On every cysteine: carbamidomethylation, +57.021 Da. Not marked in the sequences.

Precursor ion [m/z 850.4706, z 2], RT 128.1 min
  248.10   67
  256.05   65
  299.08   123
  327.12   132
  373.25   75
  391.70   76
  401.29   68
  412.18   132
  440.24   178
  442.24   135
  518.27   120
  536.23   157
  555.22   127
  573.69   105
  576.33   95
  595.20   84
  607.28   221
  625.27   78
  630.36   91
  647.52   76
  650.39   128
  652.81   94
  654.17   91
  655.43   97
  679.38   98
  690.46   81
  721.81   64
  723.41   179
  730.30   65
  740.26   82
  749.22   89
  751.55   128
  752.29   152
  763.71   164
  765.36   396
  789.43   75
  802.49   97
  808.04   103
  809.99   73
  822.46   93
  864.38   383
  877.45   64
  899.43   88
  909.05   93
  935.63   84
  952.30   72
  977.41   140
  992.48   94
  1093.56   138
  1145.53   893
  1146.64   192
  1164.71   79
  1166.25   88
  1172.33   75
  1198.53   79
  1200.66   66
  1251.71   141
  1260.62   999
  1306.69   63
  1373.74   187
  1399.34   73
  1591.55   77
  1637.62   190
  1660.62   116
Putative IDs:
* ALAAIDPAIVSAASSQSK: 0.99
Precursor error: +6.7 ppm | Intensity explained: 54% | Cleavages seen: 10 of 17 | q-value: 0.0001 | Measured neutral mass: 1698.927 Da
Fragment annotation: 256.05 is b3+, 299.08 is a4+, 327.12 is b4+, 412.18 is a5+, 440.24 is b5+, 518.27 is y5-H2O+, 536.23 is y5+, 555.22 is b6+, 607.28 is y6+, 723.41 is b8+, 765.36 is y8+, 864.38 is y9+, 935.63 is b10+, 977.41 is y10+, 1093.56 is b12+, 1145.53 is y12+, 1164.71 is b13+, 1251.71 is b14+, 1260.62 is y13+, 1373.74 is y14+

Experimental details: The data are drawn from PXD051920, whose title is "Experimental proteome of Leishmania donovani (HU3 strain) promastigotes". The analysed material came from Leishmania donovani. The sample: strain: HU3; material: promastigote cells; time: mid-logarithmic growth phase; medium: RPMI with 10% fetal bovine serum and hemin. Enzyme: trypsin. Run on LTQ Orbitrap Velos. Fragment m/z values are accurate only to about 0.5.